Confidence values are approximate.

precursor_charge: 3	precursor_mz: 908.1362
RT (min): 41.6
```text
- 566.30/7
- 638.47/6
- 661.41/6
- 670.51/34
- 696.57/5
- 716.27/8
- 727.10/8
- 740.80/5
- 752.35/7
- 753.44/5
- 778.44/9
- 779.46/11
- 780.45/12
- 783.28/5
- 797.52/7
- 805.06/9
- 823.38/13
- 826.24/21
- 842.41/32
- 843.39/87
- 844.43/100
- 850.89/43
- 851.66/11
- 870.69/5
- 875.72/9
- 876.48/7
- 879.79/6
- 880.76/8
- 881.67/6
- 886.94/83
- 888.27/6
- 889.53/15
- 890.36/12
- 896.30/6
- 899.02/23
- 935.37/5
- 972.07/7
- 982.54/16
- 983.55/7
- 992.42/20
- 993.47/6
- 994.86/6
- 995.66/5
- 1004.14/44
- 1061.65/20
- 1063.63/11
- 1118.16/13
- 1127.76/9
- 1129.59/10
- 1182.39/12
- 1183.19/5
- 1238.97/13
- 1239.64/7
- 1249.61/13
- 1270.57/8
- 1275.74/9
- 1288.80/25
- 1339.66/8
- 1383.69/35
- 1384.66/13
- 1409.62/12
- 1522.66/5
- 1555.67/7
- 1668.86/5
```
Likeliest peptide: MDIQLDPARDDLPLM[Oxidation]ANTSHILVK [very strong]
Modified residues: oxidation on M15 | Precursor mass error: +1.4 ppm | Explained intensity: 37% | Bonds covered: 12 of 23 | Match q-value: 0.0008 | Neutral mass: 2721.387 Da | Residues the ladder does not order: M1-D2, I3-Q4, P7-R9, A16-T18, S19-V23
Peak identities: 696.57 (y6), 982.54 (y9), 1129.59 (y10), 1339.66 (y12), 670.51 (y12++), 727.10 (y13++), 842.41 (y15++), 1004.14 (y18++), 1061.65 (y19++), 1118.16 (y20++), 826.24 (y22+++), 716.27 (b6), 1270.57 (b11), 1383.69 (b12), 740.80 (b13++), 1288.80 (b23++), 779.46 (y7-H2O), 780.45 (y7-NH3), 661.41 (y12-H2O++), 1182.39 (y21++ or b21++), 1238.97 (y22++ or b22++), 983.55 (y9 isotope), 1384.66 (b12 isotope)

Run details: MS2 spectra: CID, acquired on Orbitrap Fusion ETD. Fragment tolerance: 0.5 m/z. Material: synthetic peptides.